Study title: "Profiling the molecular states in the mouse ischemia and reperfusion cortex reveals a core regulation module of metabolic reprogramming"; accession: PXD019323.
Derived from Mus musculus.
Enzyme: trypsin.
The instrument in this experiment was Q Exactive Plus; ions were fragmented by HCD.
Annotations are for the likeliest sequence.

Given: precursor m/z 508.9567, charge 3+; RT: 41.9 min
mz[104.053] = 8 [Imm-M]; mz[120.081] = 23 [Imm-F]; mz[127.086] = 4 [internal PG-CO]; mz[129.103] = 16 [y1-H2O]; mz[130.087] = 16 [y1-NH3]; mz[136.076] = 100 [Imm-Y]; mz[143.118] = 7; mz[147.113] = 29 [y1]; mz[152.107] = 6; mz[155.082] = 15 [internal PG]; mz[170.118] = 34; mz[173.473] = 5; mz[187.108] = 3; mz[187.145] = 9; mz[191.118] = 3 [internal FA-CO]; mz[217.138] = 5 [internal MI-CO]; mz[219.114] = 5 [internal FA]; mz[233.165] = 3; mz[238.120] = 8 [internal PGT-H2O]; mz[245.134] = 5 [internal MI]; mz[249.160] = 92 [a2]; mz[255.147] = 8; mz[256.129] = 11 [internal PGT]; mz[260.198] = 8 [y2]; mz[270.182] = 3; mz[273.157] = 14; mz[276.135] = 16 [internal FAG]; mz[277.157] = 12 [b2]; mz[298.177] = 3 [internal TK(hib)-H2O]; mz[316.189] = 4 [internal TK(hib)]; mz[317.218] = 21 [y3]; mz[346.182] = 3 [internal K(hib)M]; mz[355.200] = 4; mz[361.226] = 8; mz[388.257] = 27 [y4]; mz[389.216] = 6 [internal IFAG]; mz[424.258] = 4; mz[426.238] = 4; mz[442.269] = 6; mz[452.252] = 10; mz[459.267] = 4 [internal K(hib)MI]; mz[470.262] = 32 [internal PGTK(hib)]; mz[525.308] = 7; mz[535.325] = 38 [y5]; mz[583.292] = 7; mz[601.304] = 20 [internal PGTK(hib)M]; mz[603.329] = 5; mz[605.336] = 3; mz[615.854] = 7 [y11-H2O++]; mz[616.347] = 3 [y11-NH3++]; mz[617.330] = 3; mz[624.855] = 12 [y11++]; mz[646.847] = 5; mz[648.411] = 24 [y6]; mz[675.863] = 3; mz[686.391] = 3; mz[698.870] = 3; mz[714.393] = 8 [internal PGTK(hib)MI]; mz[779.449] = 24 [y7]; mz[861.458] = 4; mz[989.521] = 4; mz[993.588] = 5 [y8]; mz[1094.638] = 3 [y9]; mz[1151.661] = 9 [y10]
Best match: YIPGTK(hib)MIFAGIK
Conf.: 0.90
Mods: hydroxyisobutyrylation on K6
Chemical formula: C73H117N15O18S
Calculated monoisotopic mass: 1523.8422 Da
Precursor mass error: +4.0 ppm
Intensity explained: 78%
Bonds covered: 11 of 12
Observed mass: 1523.848 Da